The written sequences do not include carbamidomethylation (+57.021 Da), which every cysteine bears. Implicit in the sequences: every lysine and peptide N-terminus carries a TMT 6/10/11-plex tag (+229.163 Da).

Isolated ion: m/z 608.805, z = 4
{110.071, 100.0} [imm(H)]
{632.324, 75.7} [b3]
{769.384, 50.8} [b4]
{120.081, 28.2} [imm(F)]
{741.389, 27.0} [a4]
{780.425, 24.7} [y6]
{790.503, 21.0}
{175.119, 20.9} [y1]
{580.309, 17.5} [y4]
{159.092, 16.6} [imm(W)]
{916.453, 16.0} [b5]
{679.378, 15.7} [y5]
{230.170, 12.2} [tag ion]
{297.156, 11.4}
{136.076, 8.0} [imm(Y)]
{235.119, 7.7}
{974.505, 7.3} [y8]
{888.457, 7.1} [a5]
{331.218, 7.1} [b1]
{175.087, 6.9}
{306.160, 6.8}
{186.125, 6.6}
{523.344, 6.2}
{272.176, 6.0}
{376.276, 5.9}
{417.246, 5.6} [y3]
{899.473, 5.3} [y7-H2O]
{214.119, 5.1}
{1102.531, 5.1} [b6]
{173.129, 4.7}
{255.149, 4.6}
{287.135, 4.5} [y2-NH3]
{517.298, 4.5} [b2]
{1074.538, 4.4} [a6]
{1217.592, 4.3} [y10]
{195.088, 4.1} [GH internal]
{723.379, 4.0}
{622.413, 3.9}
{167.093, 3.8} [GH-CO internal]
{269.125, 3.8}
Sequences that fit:
1. TWDHFWLNEGHTVYLER (99%)
Formula: C111[13C]4H159N28[15N]O30; Share of listed intensity explained: 82%; Cleavages seen: 13 of 16; Protein: Leukotriene A-4 hydrolase (LTA4H, P09960); Position in protein: 311-327; Measured neutral mass: 2431.191 Da

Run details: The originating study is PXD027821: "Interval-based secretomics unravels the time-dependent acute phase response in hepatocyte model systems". The sample under study is from Homo sapiens. Recorded for this sample: material: secretome (cell culture supernatant). enzyme=trypsin. Tandem mass spectra were obtained on Q Exactive.